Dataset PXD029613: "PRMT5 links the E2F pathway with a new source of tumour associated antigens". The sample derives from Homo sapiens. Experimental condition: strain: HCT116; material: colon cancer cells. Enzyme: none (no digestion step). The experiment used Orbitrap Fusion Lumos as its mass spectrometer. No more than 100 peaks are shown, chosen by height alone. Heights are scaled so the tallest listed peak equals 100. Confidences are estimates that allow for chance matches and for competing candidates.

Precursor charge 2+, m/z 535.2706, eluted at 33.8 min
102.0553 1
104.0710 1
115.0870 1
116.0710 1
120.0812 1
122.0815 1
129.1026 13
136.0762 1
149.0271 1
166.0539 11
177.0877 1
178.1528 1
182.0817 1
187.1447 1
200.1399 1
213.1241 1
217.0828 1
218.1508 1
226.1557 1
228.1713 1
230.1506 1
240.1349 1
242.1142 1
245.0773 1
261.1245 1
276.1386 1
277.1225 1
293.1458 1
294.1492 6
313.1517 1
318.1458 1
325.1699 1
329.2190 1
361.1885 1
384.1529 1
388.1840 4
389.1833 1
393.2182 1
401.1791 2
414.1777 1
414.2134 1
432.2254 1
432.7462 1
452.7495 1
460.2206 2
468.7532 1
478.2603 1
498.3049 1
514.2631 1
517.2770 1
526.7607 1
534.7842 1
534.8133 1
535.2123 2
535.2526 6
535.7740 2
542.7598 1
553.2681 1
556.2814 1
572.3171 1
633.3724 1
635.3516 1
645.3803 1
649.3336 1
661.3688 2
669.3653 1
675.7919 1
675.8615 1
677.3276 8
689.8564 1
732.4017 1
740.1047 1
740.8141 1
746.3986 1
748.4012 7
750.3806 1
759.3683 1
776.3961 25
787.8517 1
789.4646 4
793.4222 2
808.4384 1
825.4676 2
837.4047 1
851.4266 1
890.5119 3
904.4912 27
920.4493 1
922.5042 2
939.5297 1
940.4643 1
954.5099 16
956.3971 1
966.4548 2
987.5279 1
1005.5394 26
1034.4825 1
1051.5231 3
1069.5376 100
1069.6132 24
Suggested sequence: DERIYVKM(+15.99) (0.99)
Mods: oxidation on M8
Theoretical neutral mass: 1068.5274 Da
Precursor error: -0.7 ppm
Matched intensity: 64%
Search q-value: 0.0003
Peak identities:
166.0539 → y1
294.1492 → y2
393.2182 → y3
556.2814 → y4
669.3653 → y5
825.4676 → y6
954.5099 → y7
245.0773 → b2
401.1791 → b3
514.2631 → b4
677.3276 → b5
776.3961 → b6
904.4912 → b7
452.7495 → b7^2
230.1506 → y2-64
276.1386 → y2-18
277.1225 → y2-17
329.2190 → y3-64
808.4384 → y6-17
890.5119 → y7-64
468.7532 → y7-18^2
384.1529 → b3-17
759.3683 → b6-17
217.0828 → a2
649.3336 → a5
748.4012 → a6
526.7607 → parent-17^2
1069.5376 → parent
102.0553 → immonium E
136.0762 → immonium Y